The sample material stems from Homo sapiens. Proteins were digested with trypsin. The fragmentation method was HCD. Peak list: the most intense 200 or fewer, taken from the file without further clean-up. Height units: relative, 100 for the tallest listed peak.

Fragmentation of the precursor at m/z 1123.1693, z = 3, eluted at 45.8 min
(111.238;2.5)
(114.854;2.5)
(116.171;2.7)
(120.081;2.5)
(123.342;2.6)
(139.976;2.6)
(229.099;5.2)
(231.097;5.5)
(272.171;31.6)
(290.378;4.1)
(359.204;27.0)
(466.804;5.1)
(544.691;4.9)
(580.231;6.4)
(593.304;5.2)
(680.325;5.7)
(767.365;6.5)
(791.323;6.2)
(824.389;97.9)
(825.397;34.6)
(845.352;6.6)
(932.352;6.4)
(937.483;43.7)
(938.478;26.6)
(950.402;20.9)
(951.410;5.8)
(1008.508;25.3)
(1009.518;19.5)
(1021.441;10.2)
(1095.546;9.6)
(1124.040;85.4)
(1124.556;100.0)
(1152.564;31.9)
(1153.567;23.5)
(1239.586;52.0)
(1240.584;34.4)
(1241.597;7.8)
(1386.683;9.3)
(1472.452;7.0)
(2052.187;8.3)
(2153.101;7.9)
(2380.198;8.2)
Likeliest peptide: TEPMSSSETASTTADGSLNNFSGSAIGSSSFSPR, 0.90
PTMs: none; Molecular formula: C137H215N39O58S; Precursor mass error: +2.0 ppm; Neutral mass: 3366.486 Da
Matched peaks:
824.389 → y8
1239.586 → y13
825.397 → y8 iso1
1240.584 → y13 iso1
1152.564 → y12
272.171 → y2
359.204 → y3
1008.508 → y10
1153.567 → y12 iso1
1009.518 → y10 iso1
1095.546 → y11
1241.597 → y13 iso2
767.365 → y7
231.097 → b2
229.099 → int. PM
593.304 → y5
120.081 → imm. F